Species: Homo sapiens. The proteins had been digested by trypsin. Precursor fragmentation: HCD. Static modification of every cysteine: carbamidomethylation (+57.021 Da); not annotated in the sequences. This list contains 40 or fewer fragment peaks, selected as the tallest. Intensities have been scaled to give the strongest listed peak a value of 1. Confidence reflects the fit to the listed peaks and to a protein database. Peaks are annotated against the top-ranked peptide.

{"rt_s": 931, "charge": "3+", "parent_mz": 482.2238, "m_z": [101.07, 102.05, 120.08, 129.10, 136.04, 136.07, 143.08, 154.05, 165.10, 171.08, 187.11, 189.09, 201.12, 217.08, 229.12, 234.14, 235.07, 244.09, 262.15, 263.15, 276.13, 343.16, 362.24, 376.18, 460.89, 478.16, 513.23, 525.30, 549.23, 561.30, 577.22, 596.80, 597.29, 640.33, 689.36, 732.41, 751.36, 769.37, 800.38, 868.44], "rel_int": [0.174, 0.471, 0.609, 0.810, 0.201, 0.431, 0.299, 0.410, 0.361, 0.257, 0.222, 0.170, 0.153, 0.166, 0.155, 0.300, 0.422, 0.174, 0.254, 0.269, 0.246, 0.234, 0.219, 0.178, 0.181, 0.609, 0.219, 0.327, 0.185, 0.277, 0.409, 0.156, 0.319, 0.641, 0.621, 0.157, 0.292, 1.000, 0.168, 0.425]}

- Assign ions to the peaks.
  y2 +SK 234.14 | y3 +K 362.24 | y4 +Y 525.30 | y4(2+) 263.15 | y5 +D 640.33 | y6 +E 769.37 | y7 +V 868.44 | b2 +SM[Oxidation] 235.07 | b4 +QD 478.16 | b5 +V 577.22 | y1-18 129.10 | y6-18 751.36 | y6-18(2+) 376.18 | y10-18(2+) 596.80 | y10-17(2+) 597.29 | b2-64 171.08 | b5-64 513.23 | a5 549.23 | precursor-64(3+) 460.89 | VE-28 internal 201.12 | VE internal 229.12 | QD internal 244.09 | QDV internal 343.16 | Q immonium 101.07 | E immonium 102.05 | Y immonium 136.07

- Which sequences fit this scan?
  1) SM[Oxidation]QDVVEDYKSK - 99%

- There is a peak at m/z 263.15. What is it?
  The peak at m/z 263.15 is assigned to y4(2+), which represents the last 4 residues (YKSK), charge 2+.

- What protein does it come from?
  Keratin, type II cytoskeletal 1b (KRT77, Q7Z794), residues 242 to 253.